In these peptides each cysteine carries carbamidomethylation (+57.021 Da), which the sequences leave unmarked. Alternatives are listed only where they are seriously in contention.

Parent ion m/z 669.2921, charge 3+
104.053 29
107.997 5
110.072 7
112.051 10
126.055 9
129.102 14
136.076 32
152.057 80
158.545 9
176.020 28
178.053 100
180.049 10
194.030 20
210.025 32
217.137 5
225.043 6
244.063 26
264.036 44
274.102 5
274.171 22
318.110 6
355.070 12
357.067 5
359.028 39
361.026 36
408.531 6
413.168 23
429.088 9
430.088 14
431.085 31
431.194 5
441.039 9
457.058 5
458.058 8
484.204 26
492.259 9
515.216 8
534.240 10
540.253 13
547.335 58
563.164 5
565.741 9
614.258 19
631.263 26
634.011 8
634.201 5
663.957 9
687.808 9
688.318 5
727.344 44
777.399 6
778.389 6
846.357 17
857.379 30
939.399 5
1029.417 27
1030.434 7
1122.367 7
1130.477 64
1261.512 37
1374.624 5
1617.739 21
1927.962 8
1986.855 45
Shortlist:
1) QSVDAMLMTGDSYDCGKK	0.90
Mods: only the fixed ones; Elemental formula: C81H132N22O31S3; Monoisotopic mass: 2004.8591 Da; Intensity explained: 36%; From protein: UTP--glucose-1-phosphate uridylyltransferase (galF, P0AAB7); Measured neutral mass: 2004.854 Da; Order taken from the database: S2-V3, D4-M6, G10-D11, S12-D14, C15-K18
Peaks accounted for: 104.05 (imm M); 129.10 (y1-H2O); 136.08 (imm Y); 274.10 (int. TGD); 318.11 (int. DAM); 413.17 (b4-NH3); 431.19 (int. DAML); 484.20 (b5-NH3); 492.26 (y4); 515.22 (y9(2+)); 565.74 (y10(2+)); 614.26 (b6-H2O); 631.26 (y11(2+)); 687.81 (y12(2+)); 727.34 (b7-H2O); 846.36 (y15(2+)); 857.38 (y7); 939.40 (y17(2+)); 1029.42 (y9); 1130.48 (y10); 1261.51 (y11)

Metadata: Organism: Escherichia coli. Recorded for this sample: strain: chi1488 (minicell-producing); material: minicells (cell poles); extract: anti-GFP pull-down of MS2-GFP-bound RNA, on-bead tryptic digest. Proteins were digested with trypsin. The spectra were recorded on Q Exactive Plus. Fragment m/z values are singly charged equivalents where a charge could be assigned, and as recorded otherwise.